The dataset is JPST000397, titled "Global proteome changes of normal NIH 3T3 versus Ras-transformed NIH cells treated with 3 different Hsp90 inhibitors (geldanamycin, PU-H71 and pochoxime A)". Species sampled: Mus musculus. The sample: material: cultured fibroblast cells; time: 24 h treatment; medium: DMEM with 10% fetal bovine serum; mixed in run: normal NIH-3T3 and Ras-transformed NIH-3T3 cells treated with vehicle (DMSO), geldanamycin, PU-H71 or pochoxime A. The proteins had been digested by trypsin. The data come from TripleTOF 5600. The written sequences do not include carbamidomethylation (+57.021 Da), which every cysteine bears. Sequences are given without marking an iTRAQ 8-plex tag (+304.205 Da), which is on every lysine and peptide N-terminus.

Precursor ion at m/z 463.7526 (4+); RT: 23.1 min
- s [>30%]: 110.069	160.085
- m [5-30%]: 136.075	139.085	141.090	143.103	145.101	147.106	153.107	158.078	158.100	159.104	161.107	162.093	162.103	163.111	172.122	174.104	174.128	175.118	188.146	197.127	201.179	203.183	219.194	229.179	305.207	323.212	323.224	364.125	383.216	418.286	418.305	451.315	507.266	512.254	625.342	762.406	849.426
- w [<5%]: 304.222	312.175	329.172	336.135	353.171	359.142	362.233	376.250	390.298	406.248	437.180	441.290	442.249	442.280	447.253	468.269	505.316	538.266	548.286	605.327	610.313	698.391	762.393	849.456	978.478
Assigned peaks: [(110.069, "H immonium"), (175.118, "y1"), (312.175, "y2"), (383.216, "y3"), (390.298, "a1"), (418.305, "b1"), (512.254, "y4"), (605.327, "b8-H2O^2+"), (610.313, "y10^2+"), (625.342, "y5"), (762.406, "y6"), (849.426, "y7"), (978.478, "y8")]
Peptide call: LSQLQESHLEAHR, 99%
Modified residues: only the fixed ones | Theoretical neutral mass: 1850.9906 Da | Intensity explained: 22% | Cleavages seen: 10 of 12 | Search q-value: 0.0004 | Protein: Epidermal growth factor receptor substrate 15-like 1 (Eps15l1, Q60902) | Taxon: Mus musculus | Observed mass: 1850.981 Da | Stretches of unproven order: S2-Q3, L4-Q5